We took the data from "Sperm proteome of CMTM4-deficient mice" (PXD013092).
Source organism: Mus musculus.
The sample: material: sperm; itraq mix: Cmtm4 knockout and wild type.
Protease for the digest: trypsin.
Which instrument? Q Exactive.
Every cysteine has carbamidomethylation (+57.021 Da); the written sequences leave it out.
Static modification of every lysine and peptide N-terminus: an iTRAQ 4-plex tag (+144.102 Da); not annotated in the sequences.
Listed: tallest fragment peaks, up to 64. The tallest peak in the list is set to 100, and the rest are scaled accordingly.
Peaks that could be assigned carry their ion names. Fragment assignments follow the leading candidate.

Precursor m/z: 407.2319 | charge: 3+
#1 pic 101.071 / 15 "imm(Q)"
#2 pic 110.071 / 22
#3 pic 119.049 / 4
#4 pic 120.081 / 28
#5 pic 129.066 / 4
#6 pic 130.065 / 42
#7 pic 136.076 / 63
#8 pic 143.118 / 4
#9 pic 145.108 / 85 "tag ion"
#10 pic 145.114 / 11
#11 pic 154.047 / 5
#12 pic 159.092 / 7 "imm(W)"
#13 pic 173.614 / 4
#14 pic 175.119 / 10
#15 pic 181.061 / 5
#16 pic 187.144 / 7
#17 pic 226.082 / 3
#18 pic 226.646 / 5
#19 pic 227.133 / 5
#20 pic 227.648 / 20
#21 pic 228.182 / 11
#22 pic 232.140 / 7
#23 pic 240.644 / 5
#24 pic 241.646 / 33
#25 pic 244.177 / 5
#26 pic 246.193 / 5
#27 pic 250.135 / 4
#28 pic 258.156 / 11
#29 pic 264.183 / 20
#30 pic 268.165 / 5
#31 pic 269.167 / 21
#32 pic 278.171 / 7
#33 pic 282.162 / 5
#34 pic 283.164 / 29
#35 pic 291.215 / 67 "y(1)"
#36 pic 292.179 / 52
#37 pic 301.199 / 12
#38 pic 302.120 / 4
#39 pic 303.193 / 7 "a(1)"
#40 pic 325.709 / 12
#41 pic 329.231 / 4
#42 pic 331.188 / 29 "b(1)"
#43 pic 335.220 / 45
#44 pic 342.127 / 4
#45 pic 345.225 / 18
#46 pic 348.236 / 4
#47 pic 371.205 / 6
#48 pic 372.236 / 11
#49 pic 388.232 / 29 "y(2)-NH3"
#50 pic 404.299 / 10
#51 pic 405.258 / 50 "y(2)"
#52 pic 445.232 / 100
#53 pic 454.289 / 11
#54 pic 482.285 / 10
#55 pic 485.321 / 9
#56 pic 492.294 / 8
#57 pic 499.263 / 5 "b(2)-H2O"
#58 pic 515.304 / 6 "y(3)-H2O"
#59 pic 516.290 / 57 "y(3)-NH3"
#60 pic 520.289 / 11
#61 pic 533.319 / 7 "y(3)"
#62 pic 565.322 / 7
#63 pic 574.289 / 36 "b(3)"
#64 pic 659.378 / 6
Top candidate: WWGLQNK
How sure: 0.95
Close rivals: none close
Theoretical neutral mass: 1218.6753 Da | Precursor error: -1.2 ppm | Explained intensity: 35% | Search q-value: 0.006 | Protein match: Phosphatidylinositol transfer protein alpha isoform (Pitpna, P53810) | Residues: 203-209 | Species: Mus musculus | Order not fixed by the main ion series: W2-G3